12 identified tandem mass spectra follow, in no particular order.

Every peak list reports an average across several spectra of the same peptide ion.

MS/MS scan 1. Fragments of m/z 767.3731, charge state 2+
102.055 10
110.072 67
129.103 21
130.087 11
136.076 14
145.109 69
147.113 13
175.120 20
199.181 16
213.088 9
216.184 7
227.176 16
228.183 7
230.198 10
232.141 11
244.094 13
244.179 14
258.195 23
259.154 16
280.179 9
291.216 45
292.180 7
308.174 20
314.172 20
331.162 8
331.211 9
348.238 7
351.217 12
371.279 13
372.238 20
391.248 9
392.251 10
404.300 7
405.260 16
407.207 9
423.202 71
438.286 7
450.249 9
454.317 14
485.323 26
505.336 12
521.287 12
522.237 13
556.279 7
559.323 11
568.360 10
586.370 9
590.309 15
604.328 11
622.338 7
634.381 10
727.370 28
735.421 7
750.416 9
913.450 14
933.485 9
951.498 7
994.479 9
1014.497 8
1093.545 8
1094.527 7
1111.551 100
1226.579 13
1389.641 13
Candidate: (+144.10)-YDPTWHC(+57.02)VVGR (confident, 99%)
Mods: an iTRAQ 4-plex tag on the N-terminus and carbamidomethylation on C7
Peak labels: y1 175.120, y2 232.141, y3 331.211, y5 590.309, y6 727.370, y7 913.450, y8 1014.497, y9 1111.551, y9++ 556.279, y10 1226.579, b1 308.174, b2 423.202, y9-H2O 1093.545, y9-NH3 1094.527, a1 280.179, internal-DP 213.088, immonium H 110.072, immonium Y 136.076, tag ion 145.109

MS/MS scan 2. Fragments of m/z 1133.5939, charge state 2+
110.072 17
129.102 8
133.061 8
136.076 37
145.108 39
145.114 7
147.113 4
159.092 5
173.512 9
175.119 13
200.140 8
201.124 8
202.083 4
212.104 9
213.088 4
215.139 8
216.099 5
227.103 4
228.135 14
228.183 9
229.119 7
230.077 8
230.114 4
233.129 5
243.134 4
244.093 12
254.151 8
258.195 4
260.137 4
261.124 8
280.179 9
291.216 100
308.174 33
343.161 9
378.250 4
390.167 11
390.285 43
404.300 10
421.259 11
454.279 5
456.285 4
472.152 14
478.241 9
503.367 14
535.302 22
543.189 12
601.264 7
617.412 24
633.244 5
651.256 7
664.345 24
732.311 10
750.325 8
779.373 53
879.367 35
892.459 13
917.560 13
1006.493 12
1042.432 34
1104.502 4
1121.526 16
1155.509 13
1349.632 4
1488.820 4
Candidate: (+144.10)-YLNEDLNDLDNSVNIVK(+144.10) (confident, 99%)
Mods: an iTRAQ 4-plex tag on the N-terminus and an iTRAQ 4-plex tag on K17
Peak labels: y1 291.216, y2 390.285, y3 503.367, y4 617.412, y7 917.560, b1 308.174, b2 421.259, b3 535.302, b4 664.345, b5 779.373, b6 892.459, b7 1006.493, b8 1121.526, b10 1349.632, b8-NH3 1104.502, a1 280.179, internal-LN-CO 200.140, internal-DL-CO 201.124, internal-NS 202.083, internal-NE-CO 216.099, internal-LN 228.135, internal-DL 229.119, internal-ND 230.077, internal-NE 244.093, internal-DLN 343.161, immonium Y 136.076, tag ion 145.108

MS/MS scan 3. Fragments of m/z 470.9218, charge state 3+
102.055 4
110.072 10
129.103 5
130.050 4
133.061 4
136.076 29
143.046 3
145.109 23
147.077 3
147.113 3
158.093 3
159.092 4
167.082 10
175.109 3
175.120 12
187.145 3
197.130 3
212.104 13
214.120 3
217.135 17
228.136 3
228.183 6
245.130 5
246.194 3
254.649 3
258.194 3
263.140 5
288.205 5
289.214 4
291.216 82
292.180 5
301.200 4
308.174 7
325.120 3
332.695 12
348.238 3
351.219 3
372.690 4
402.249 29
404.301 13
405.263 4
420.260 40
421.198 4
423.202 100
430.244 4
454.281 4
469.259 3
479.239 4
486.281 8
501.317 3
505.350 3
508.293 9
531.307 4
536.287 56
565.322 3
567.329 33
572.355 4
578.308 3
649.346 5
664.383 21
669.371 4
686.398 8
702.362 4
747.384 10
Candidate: (+144.10)-YDIPNPFEK(+144.10) (confident, 99%)
Mods: an iTRAQ 4-plex tag on the N-terminus and an iTRAQ 4-plex tag on K9
Peak labels: y1 291.216, y2 420.260, y3 567.329, y4 664.383, y4++ 332.695, b1 308.174, b2 423.202, b3 536.287, b5 747.384, y2-H2O 402.249, a3 508.293, internal-PN 212.104, internal-PF-CO 217.135, internal-PF 245.130, immonium E 102.055, immonium Y 136.076, tag ion 145.109

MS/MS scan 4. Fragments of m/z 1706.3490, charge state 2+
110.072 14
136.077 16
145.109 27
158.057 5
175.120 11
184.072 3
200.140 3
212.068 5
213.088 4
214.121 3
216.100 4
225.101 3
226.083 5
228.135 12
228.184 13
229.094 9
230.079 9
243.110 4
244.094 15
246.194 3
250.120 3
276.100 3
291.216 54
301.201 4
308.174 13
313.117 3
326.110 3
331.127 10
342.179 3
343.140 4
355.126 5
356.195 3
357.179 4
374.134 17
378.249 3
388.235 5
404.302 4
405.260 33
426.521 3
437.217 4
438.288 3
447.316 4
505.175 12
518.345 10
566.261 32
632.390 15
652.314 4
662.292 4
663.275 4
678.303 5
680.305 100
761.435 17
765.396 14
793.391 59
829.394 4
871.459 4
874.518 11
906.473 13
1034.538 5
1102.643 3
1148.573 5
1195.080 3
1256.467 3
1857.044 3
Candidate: (+144.10)-YEENIIQNIYTNDNVDNNQVIENINK(+144.10) (confident, 99%)
Mods: an iTRAQ 4-plex tag on the N-terminus and an iTRAQ 4-plex tag on K26 | Protein's organism: Plasmodium falciparum
Peak labels: y1 291.216, y2 405.260, y3 518.345, y4 632.390, y5 761.435, y6 874.518, b1 308.174, b2 437.217, b3 566.261, b4 680.305, b5 793.391, b6 906.473, b7 1034.538, b8 1148.573, y2-NH3 388.235, b4-H2O 662.292, b4-NH3 663.275, a4 652.314, a5 765.396, internal-NI-CO 200.140, internal-NV 214.121, internal-TN 216.100, internal-EN-H2O 226.083, internal-NI 228.135, internal-NN 229.094, internal-ND 230.079, internal-QN 243.110, internal-EN 244.094, internal-TND-H2O 313.117, internal-TND 331.127, internal-NQV 342.179, internal-IQN 356.195, internal-ENI 357.179, immonium Y 136.077, tag ion 145.109

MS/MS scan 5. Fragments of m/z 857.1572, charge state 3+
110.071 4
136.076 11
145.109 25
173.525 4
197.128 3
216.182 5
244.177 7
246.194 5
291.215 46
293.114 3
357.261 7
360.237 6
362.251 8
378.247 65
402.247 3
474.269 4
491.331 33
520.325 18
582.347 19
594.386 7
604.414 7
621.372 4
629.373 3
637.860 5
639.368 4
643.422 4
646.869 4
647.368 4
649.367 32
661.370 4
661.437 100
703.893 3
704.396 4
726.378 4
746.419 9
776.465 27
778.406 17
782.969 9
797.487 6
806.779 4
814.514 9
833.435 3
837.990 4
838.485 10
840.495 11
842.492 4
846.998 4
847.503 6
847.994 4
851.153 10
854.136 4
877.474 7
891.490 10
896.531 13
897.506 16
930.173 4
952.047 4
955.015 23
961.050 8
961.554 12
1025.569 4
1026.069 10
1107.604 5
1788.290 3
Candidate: (+144.10)-VLYEEVQK(+144.10)EK(+144.10)DDGLLSK(+144.10) (confident, 99%)
Mods: an iTRAQ 4-plex tag on the N-terminus, an iTRAQ 4-plex tag on K8, an iTRAQ 4-plex tag on K10 and an iTRAQ 4-plex tag on K17
Peak labels: y1 291.215, y2 378.247, y3 491.331, y4 604.414, y5 661.437, y6 776.465, y7 891.490, y8++ 582.347, y9++ 646.869, y10++ 782.969, y11++ 846.998, y12++ 896.531, y13++ 961.050, y14++ 1025.569, b1 244.177, b2 357.261, b3 520.325, b4 649.367, b5 778.406, b6 877.474, b8++ 639.368, b9++ 703.893, b11++ 897.506, b12++ 955.015, y2-H2O 360.237, y5-H2O 643.422, y9-H2O++ 637.860, y11-H2O++ 837.990, y11-NH3++ 838.485, y13-H2O++ 952.047, a1 216.182, a4 621.372, precursor-H2O+++ 851.153, internal-YE 293.114, internal-K(+144.10)E 402.247, internal-EVQK(+144.10) 629.373, immonium Y 136.076, tag ion 145.109, y9++ M+1 647.368, b9++ M+1 704.396, y11++ M+1 847.503, y11++ M+2 847.994, y13++ M+1 961.554, y14++ M+1 1026.069

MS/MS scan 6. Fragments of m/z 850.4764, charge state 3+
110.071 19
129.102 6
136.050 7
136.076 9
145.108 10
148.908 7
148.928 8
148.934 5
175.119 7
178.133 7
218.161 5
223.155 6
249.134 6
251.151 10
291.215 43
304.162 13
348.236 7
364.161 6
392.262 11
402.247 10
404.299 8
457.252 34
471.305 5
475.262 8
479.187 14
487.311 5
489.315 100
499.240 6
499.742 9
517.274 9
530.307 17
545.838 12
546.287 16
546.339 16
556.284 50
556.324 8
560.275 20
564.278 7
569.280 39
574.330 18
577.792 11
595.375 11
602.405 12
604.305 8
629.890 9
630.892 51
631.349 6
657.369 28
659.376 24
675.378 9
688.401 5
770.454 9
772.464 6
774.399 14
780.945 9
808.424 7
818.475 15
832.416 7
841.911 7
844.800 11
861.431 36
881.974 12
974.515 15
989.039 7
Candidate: (+144.10)-TQTVTISDNANAVK(+144.10)SEIPTK(+144.10) (confident, 99%)
Mods: an iTRAQ 4-plex tag on the N-terminus, an iTRAQ 4-plex tag on K14 and an iTRAQ 4-plex tag on K20
Peak labels: y1 291.215, y2 392.262, y3 489.315, y4 602.405, y6 818.475, y7++ 545.838, y8++ 595.375, y9++ 630.892, b3 475.262, b4 574.330, b5 675.378, b16++ 974.515, y3-H2O 471.305, b3-H2O 457.252, b4-H2O 556.324, b5-H2O 657.369, b6-H2O 770.454, a1 218.161, a4 546.339, precursor-NH3+++ 844.800, tag ion 145.108

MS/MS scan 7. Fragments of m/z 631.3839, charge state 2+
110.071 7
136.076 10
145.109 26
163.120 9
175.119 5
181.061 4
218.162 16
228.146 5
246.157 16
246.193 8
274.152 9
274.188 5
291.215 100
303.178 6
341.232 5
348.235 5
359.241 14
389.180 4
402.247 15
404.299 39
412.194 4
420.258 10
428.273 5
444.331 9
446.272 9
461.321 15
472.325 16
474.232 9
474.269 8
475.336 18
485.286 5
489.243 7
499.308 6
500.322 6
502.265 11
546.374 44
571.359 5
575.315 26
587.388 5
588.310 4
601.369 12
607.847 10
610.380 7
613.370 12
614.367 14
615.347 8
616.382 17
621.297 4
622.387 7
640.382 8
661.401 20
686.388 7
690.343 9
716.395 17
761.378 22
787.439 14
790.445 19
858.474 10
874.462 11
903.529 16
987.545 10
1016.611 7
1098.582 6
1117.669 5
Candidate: (+144.10)-TIIEDAAIK(+144.10) (confident, 99%)
Mods: an iTRAQ 4-plex tag on the N-terminus and an iTRAQ 4-plex tag on K9
Peak labels: y1 291.215, y2 404.299, y3 475.336, y4 546.374, y5 661.401, y6 790.445, y7 903.529, y8 1016.611, b1 246.157, b2 359.241, b3 472.325, b4 601.369, b5 716.395, b6 787.439, b7 858.474, y1-NH3 274.188, b2-H2O 341.232, a1 218.162, a3 444.331, tag ion 145.109

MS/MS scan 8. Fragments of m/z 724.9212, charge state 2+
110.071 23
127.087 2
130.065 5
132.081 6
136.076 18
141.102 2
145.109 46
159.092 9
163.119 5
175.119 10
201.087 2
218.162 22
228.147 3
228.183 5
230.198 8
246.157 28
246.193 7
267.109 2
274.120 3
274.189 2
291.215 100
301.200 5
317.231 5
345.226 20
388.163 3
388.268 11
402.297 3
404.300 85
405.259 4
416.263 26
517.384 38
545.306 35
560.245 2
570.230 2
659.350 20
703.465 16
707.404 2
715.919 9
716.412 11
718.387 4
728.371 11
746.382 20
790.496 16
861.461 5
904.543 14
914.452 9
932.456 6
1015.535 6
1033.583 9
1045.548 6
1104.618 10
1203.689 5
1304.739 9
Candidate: (+144.10)-TVAENSWILK(+144.10) (confident, 99%)
Mods: an iTRAQ 4-plex tag on the N-terminus and an iTRAQ 4-plex tag on K10
Peak labels: y1 291.215, y2 404.300, y3 517.384, y4 703.465, y5 790.496, y6 904.543, y7 1033.583, y8 1104.618, y9 1203.689, b1 246.157, b2 345.226, b3 416.263, b4 545.306, b5 659.350, b6 746.382, b7 932.456, b8 1045.548, y1-NH3 274.189, b6-H2O 728.371, b7-H2O 914.452, a1 218.162, a2 317.231, a3 388.268, a6 718.387, precursor-H2O++ 715.919, precursor-NH3++ 716.412, internal-AE 201.087, internal-SW 274.120, internal-NSW 388.163, immonium W 159.092, tag ion 145.109

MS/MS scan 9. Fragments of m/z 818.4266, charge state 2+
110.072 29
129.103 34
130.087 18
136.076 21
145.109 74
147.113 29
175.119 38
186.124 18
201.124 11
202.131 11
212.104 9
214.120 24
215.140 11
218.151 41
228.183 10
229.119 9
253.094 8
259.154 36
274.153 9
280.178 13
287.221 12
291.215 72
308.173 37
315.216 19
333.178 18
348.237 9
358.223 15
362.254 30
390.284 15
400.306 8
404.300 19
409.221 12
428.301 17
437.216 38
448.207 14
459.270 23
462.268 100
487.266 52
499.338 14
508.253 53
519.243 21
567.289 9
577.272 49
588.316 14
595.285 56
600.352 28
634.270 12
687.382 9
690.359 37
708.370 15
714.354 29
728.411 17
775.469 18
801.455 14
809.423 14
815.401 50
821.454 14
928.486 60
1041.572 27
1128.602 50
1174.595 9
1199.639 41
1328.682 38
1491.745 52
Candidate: (+144.10)-YEASILTHDSSIR (confident, 99%)
Mods: an iTRAQ 4-plex tag on the N-terminus
Peak labels: y1 175.119, y4 462.268, y6 714.354, y7 815.401, y8 928.486, y9 1041.572, y10 1128.602, y11 1199.639, y12 1328.682, b1 308.173, b2 437.216, b3 508.253, b4 595.285, b5 708.370, b6 821.454, b9 1174.595, b5-H2O 690.359, a1 280.178, a2 409.221, a4 567.289, precursor-H2O++ 809.423, internal-SI 201.124, internal-LT 215.140, internal-HD 253.094, immonium H 110.072, immonium Y 136.076, tag ion 145.109

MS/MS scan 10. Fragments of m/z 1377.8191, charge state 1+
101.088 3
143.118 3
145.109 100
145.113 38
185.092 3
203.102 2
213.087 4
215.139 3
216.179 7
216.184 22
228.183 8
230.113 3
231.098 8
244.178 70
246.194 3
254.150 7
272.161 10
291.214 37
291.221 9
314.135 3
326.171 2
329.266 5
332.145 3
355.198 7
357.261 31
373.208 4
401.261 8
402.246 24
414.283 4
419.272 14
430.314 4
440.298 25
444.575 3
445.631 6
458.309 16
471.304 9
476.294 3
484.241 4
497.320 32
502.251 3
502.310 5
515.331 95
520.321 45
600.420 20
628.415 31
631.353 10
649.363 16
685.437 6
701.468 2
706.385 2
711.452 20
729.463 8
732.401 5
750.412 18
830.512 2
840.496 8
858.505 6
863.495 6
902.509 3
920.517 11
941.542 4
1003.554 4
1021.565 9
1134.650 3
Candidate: (+144.10)-VITGLTETQK(+144.10) (confident, 99%)
Mods: an iTRAQ 4-plex tag on the N-terminus and an iTRAQ 4-plex tag on K10 | Protein's organism: Plasmodium falciparum
Peak labels: y1 291.214, y2 419.272, y3 520.321, y4 649.363, y5 750.412, y6 863.495, y7 920.517, y8 1021.565, y9 1134.650, b1 244.178, b2 357.261, b3 458.309, b4 515.331, b5 628.415, b6 729.463, b7 858.505, y2-H2O 401.261, y3-H2O 502.310, y4-H2O 631.353, y5-H2O 732.401, y7-H2O 902.509, y8-H2O 1003.554, b6-H2O 711.452, b7-H2O 840.496, b8-H2O 941.542, a1 216.184, a2 329.266, a3 430.314, a5 600.420, a6 701.468, a7 830.512, internal-TE-CO 203.102, internal-TE-H2O 213.087, internal-IT 215.139, internal-TQ 230.113, internal-TE 231.098, internal-ITG-H2O 254.150, internal-ITG 272.161, internal-TET-H2O 314.135, internal-TET 332.145, internal-TGLT 373.208, tag ion 145.109

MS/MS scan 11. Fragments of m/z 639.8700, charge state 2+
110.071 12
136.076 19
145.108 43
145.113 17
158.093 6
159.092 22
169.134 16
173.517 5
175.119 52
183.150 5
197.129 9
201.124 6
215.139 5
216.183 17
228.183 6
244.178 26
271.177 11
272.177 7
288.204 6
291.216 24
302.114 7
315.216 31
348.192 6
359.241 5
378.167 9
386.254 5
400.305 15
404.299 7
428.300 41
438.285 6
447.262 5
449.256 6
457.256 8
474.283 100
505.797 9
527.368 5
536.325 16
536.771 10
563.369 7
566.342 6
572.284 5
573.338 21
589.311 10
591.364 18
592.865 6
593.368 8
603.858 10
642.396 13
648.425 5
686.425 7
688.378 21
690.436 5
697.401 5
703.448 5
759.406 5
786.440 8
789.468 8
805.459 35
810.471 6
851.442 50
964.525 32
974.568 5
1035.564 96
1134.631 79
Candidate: (+144.10)-VALYVDWIR (confident, 99%)
Mods: an iTRAQ 4-plex tag on the N-terminus
Peak labels: y1 175.119, y2 288.204, y3 474.283, y4 589.311, y5 688.378, y6 851.442, y7 964.525, y8 1035.564, b1 244.178, b2 315.216, b3 428.300, b4 591.364, b5 690.436, b6 805.459, y1-NH3 158.093, y2-NH3 271.177, y3-NH3 457.256, y4-NH3 572.284, a1 216.183, a3 400.305, a4 563.369, internal-DW 302.114, internal-ALY 348.192, internal-YVD 378.167, internal-ALYV 447.262, immonium Y 136.076, immonium W 159.092, tag ion 145.108

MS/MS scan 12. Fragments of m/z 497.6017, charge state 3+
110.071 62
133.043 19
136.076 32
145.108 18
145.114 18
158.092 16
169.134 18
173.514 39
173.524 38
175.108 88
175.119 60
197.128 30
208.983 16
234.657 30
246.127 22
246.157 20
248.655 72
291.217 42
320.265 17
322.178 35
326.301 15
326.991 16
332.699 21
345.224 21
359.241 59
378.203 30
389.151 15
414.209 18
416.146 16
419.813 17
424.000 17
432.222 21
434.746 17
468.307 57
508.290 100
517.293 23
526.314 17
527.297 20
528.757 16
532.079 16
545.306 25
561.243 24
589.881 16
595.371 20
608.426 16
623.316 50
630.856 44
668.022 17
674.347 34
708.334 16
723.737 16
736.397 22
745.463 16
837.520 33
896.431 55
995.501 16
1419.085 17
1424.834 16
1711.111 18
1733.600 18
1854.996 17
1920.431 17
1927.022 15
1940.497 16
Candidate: (+144.10)-TLHVC(+57.02)LDYGLR (confident, 99%)
Mods: an iTRAQ 4-plex tag on the N-terminus and carbamidomethylation on C5
Peak labels: y1 175.119, y3 345.224, y4 508.290, y5 623.316, y6 736.397, y7 896.431, y8 995.501, b1 246.157, b2 359.241, b3++ 248.655, b4 595.371, b5++ 378.203, b6++ 434.746, y1-NH3 158.092, a3 468.307, internal-C(+57.02)LD 389.151, immonium H 110.071, immonium C(cam) 133.043, immonium Y 136.076, tag ion 145.108

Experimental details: The sample derives from Plasmodium falciparum. Fragmented by HCD.